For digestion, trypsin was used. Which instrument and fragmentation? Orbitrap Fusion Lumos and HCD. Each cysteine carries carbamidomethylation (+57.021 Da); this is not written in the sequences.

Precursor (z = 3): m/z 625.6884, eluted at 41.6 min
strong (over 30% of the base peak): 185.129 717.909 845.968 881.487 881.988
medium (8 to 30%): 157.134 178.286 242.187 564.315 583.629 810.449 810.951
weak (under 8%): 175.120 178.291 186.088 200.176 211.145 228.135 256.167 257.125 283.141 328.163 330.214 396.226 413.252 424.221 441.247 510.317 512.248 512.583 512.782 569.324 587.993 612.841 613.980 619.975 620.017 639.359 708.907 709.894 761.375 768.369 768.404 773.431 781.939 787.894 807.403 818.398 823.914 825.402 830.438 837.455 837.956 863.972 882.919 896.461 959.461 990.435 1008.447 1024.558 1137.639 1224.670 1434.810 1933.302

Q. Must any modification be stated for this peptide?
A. Negative.

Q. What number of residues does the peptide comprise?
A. 17 residues.

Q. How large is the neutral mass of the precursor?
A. The value is 1874.043 Da, the product of (m/z − 1.00728) and 3.

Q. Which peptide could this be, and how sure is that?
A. IAAGQPLSIKQEEVHVR - secure

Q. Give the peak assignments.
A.
157.134  a2
175.120  y1
185.129  b2
186.088  GQ internal
211.145  PL internal
242.187  IK internal
256.167  b3
257.125  AGQ internal
283.141  GQP internal
328.163  AAGQ internal
396.226  GQPL internal
413.252  a5
424.221  b5-NH3
441.247  b5
510.317  y4
512.782  y8^2+
564.315  y15^3+
569.324  y9^2+
587.993  y16^3+
612.841  y10^2+
620.017  p-NH3^3+
639.359  y5
708.907  y12-H2O^2+
717.909  y12^2+
768.404  y6
773.431  y13-NH3^2+
781.939  y13^2+
810.449  y14^2+
810.951  y14^2+ 13C
837.455  y15-NH3^2+
837.956  y15-NH3^2+ 13C
845.968  y15^2+
881.487  y16^2+
881.988  y16^2+ 13C
896.461  y7
1024.558  y8
1137.639  y9
1224.670  y10
1434.810  y12